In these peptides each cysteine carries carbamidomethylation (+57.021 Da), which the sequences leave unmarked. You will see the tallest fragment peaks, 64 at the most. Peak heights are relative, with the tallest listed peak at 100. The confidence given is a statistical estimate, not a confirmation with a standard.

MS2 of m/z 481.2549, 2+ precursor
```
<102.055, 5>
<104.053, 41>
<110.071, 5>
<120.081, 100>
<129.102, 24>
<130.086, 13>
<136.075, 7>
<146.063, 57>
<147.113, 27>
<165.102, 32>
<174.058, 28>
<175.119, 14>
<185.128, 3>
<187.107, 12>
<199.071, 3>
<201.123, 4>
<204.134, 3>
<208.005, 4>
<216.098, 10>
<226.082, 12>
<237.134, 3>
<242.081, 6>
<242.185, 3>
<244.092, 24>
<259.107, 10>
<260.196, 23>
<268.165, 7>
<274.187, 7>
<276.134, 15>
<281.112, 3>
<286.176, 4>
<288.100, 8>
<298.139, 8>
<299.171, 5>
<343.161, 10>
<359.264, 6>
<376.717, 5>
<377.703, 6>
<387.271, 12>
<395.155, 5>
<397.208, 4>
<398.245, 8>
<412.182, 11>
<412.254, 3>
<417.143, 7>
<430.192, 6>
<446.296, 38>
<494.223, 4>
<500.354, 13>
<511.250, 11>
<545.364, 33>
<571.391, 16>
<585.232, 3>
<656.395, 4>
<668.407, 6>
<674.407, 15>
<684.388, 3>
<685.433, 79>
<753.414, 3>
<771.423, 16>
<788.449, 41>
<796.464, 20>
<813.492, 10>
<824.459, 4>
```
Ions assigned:
m/z 147.113: y1+
m/z 260.196: y2+
m/z 359.264: y3+
m/z 446.296: y4+
m/z 545.364: y5+
m/z 674.407: y6+
m/z 788.449: y7+
m/z 174.058: b1+
m/z 288.100: b2+
m/z 417.143: b3+
m/z 129.102: y1-H2O+
m/z 130.086: y1-NH3+
m/z 242.185: y2-H2O+
m/z 656.395: y6-H2O+
m/z 771.423: y7-NH3+
m/z 585.232: b5-H2O+
m/z 146.063: a1+
m/z 268.165: internal VSV-H2O
m/z 286.176: internal VSV
m/z 343.161: internal NEV
m/z 430.192: internal NEVS
m/z 102.055: imm. E
m/z 104.053: imm. M
Hits:
#1 [Acetyl]-MNEVSVIK [almost certain, 99%]
Calculated mass: 960.4950 Da
Mass error: +0.2 ppm
Cleavages seen: 7 of 7
Source protein: RAC-beta serine/threonine-protein kinase (AKT2, P31751)
Protein's organism: Homo sapiens
Measured neutral mass: 960.495 Da
Probable co-eluting peptide: FQNALLVR (2+), giving y1+ 175.119, y2+ 274.187, b2+ 276.134, y3+ 387.271, y4+ 500.354, y5+ 571.391, y6+ 685.433, y7+ 813.492

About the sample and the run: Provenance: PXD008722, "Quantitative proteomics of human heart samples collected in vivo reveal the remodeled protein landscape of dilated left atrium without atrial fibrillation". The origin of the sample is Homo sapiens. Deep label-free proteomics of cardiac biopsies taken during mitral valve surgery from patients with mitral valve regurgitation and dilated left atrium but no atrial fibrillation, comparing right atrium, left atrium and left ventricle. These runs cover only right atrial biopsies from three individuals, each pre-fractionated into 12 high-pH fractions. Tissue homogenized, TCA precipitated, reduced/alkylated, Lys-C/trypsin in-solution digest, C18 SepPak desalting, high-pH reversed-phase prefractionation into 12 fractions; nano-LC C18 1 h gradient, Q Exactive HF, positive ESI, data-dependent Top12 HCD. Recorded for this sample: material: right atrium biopsy; clinical group: mitral valve regurgitation; fraction: 4. The proteins were cleaved with trypsin. MS/MS fragmentation: HCD.